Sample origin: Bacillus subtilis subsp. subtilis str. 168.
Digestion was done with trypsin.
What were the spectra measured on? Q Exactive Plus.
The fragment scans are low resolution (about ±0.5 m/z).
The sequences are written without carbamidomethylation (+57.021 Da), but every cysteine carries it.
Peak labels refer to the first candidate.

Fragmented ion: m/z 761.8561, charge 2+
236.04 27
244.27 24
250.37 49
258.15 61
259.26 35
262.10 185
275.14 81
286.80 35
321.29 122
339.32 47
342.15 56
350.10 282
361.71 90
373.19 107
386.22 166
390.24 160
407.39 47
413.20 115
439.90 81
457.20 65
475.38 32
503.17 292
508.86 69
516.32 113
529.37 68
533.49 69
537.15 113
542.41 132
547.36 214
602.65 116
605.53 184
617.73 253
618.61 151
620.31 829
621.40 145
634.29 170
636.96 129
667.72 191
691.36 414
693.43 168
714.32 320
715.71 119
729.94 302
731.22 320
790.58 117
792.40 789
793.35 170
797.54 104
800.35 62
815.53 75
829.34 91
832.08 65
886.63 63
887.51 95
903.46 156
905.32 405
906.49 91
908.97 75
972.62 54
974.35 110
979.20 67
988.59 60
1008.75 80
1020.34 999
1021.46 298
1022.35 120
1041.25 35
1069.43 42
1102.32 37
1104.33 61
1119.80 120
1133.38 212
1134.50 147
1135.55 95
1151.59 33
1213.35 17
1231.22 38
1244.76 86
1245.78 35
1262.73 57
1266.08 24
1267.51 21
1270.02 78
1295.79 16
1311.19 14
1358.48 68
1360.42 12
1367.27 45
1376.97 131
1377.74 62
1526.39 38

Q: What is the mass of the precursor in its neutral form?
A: 1521.698 Da, i.e. (m/z − 1.00728) × 2.

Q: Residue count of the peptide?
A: It has 13 residues.

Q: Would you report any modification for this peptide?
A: Yes, the peptide has oxidation on M1.

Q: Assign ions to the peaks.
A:
275.14 y2 +QK
533.49 y4 +EE
620.31 y5 +S
691.36 y6 +A
792.40 y7 +T
905.32 y8 +I
1020.34 y9 +D
1133.38 y10 +I
262.10 b2 +M[Oxidation]N
390.24 b3 +Q
503.17 b4 +I
731.22 b6 +DI
903.46 b8 +TA
258.15 y2-NH3
386.22 y3-H2O
516.32 y4-NH3
887.51 y8-H2O
244.27 b2-H2O
373.19 b3-NH3
714.32 b6-NH3
815.53 b7-NH3
972.62 b9-H2O
475.38 a4
621.40 y5 M+1
793.35 y7 M+1
906.49 y8 M+1
1021.46 y9 M+1
1134.50 y10 M+1

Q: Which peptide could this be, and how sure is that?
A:
1) M[Oxidation]NQIDITASEEQK: 99%

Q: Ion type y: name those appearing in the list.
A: y2, y4, y5, y6, y7, y8, y9 and y10.

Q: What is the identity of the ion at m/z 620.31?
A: m/z 620.31 is assigned as y5, that is, the last 5 residues (SEEQK), charge 1+.